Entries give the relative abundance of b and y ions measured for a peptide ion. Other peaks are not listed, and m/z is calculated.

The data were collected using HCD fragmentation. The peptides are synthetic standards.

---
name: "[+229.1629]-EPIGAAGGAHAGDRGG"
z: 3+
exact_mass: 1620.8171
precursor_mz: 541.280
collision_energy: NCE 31
mz: [289.162,335.157,359.213,370.675,399.186,404.189,427.697,456.266,461.210,463.215,498.734,527.245,532.247,545.796,569.350,581.314,583.787,609.825,626.371,632.313,667.339,669.306,697.408,740.343,768.445,797.365,825.467,854.386,882.488,925.423,953.525,1053.482]
intensity: [20,100,28,12,16,7,33,5,60,21,6,12,97,67,11,23,1,7,35,30,18,38,42,6,15,9,9,19,19,4,47,6]
ion: ["y3","y7 2+","b1","y8 2+","y9 2+","y4","y10 2+","b2","y5","y11 2+","y12 2+","y13 2+","y6","b10 2+","b3","b11 2+","y14 2+","b12 2+","b4","y15 2+","b13 2+","y7","b5","y8","b6","y9","b7","y10","b8","y11","b9","y13"]

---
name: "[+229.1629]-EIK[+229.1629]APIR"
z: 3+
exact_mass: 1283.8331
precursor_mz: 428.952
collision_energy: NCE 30
mz: [175.119,359.213,385.256,407.279,415.281,450.800,456.293,463.821,472.297,499.326,555.868,926.635]
intensity: [78,11,6,6,36,100,5,17,4,18,70,2]
ion: ["y1","b1","y3","y5 2+","b3 2+","b4 2+","y4","y6 2+","b2","b5 2+","b6 2+","y6"]

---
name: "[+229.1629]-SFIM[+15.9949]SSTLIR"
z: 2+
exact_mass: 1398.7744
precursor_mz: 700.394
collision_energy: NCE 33
mz: [175.119,288.203,317.202,401.287,464.271,502.335,577.355,589.367,676.399,724.390,811.422,823.434,898.454,936.518,999.502,1083.587,1112.586,1225.670]
intensity: [100,6,40,7,33,5,28,10,17,7,4,6,2,6,7,5,9,5]
ion: ["y1","y2","b1","y3","b2","y4","b3","y5","y6","b4","b5","y7","b6","y8","b7","y9","b8","b9"]

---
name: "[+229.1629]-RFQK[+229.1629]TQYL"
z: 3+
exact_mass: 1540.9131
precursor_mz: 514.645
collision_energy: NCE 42
mz: [132.102,193.639,267.173,295.165,386.271,509.832,533.340,560.356,624.385,661.398,881.529,1156.656]
intensity: [68,49,13,72,34,28,100,62,55,57,9,6]
ion: ["y1","b1 2+","b2 2+","y2","b1","b4 2+","b2","b5 2+","b6 2+","b3","y5","y7"]

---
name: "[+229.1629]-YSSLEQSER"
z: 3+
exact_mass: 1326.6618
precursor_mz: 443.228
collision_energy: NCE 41
mz: [175.119,304.162,391.194,480.266,519.252,567.298,648.295]
intensity: [100,6,30,32,34,47,39]
ion: ["y1","y2","y3","b2","y4","b3","y5"]

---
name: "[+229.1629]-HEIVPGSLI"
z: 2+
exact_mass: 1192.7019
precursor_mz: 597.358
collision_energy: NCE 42
mz: [132.102,245.186,354.716,367.229,486.292,496.272,609.356,708.424,805.477,862.498,949.530]
intensity: [6,8,5,26,8,100,99,66,1,3,3]
ion: ["y1","y2","b4 2+","b1","y5","b2","b3","b4","b5","b6","b7"]

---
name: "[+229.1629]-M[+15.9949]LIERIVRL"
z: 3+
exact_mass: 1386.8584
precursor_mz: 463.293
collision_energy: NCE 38
mz: [132.102,288.203,328.732,377.206,387.271,393.253,444.762,449.795,490.290,500.355,506.337,550.839,603.374]
intensity: [19,25,86,62,99,16,16,69,71,100,75,12,15]
ion: ["y1","y2","y5 2+","b1","y3","y6 2+","b5 2+","y7 2+","b2","y4","y8 2+","b7 2+","b3"]

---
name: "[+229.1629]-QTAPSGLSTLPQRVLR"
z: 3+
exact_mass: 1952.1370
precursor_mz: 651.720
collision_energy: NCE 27
mz: [175.119,272.190,288.203,358.229,384.746,387.271,441.288,459.276,491.811,530.314,535.327,591.870,620.380,627.366,712.423,714.398,747.941,768.484,771.420,783.944,798.465,833.478,884.504,890.020,1072.584,1185.668]
intensity: [100,3,5,44,17,7,12,14,4,40,6,4,5,1,23,4,13,12,15,4,27,8,7,56,4,3]
ion: ["y1","y4 2+","y2","b1","y6 2+","y3","y7 2+","b2","y8 2+","b3","y9 2+","y10 2+","y11 2+","b4","y13 2+","b5","y14 2+","y6","b6","b13 2+","y15 2+","b14 2+","b7","b15 2+","b9","b10"]

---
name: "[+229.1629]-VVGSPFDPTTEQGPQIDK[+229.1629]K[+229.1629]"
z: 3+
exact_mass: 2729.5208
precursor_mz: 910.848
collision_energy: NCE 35
mz: [329.239,367.270,376.276,424.784,428.307,481.326,485.328,545.355,572.361,593.882,622.392,686.422,733.534,750.943,801.467,816.482,848.561,851.991,900.517,931.509,958.030,961.645,1080.091,1129.609,1152.118,1186.756,1201.652,1230.657,1243.777,1359.699,1371.836,1487.758,1500.879,1544.779,1601.926,1702.974,1800.027,1915.054,1998.002]
intensity: [46,40,15,3,26,3,21,3,51,21,20,9,34,3,6,16,18,2,36,100,4,9,5,4,2,19,3,2,26,5,6,3,5,2,4,2,6,1,2]
ion: ["b1","y2 2+","y1","y3 2+","b2","y4 2+","b3","y5 2+","b4","y6 2+","y7 2+","y8 2+","y2","y9 2+","y10 2+","b6","y3","y11 2+","y12 2+","b7","y13 2+","y4","y15 2+","b9","y17 2+","y6","y18 2+","b10","y7","b11","y8","b12","y9","b13","y10","y11","y12","y13","b17"]

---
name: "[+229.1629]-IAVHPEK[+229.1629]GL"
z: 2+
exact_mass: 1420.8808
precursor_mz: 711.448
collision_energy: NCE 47
mz: [343.254,414.291,513.360,546.381,650.419,675.424,772.477,909.536]
intensity: [54,100,45,20,10,8,35,2]
ion: ["b1","b2","b3","y3","b4","y4","y5","y6"]

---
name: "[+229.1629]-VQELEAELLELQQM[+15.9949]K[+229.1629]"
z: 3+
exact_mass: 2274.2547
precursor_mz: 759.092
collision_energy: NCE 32
mz: [262.159,326.189,329.239,376.276,390.218,446.760,457.297,511.281,523.311,567.823,586.340,651.370,699.424,779.428,828.466,892.512,899.504,1021.555,1028.546,1134.639,1141.630,1254.714,1383.757,1496.841]
intensity: [2,7,2,37,7,9,3,2,43,2,9,54,19,46,42,23,25,19,100,7,52,15,20,5]
ion: ["y2 2+","y3 2+","b1","y1","y4 2+","y5 2+","b2","y6 2+","y2","y7 2+","b3","y3","b4","y4","b5","y5","b6","y6","b7","y7","b8","b9","b10","b11"]

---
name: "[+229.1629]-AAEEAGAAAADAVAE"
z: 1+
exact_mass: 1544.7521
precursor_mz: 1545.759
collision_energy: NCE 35
mz: [301.207,372.244,501.287,630.330,701.367,758.388,829.425,900.462,971.500,1042.537,1157.564,1228.601,1327.669]
intensity: [42,37,64,93,54,90,100,74,38,13,52,15,4]
ion: ["b1","b2","b3","b4","b5","b6","b7","b8","b9","b10","b11","b12","b13"]

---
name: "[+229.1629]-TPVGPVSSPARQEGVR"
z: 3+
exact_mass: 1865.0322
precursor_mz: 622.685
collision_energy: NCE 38
mz: [175.119,274.187,331.218,372.709,408.228,456.754,460.251,500.270,527.339,543.786,584.361,588.310,639.872,641.847,670.357,703.901,719.892,768.418,780.482,796.933,846.468,867.514,912.501,954.546]
intensity: [40,2,76,1,1,5,3,3,15,3,59,7,4,8,18,1,7,100,5,13,11,3,2,2]
ion: ["y1","y2","b1","y6 2+","y7 2+","y8 2+","y4","y9 2+","b3","y10 2+","b4","y5","b11 2+","y12 2+","y13 2+","b12 2+","y14 2+","y15 2+","b6","b14 2+","b15 2+","b7","y8","b8"]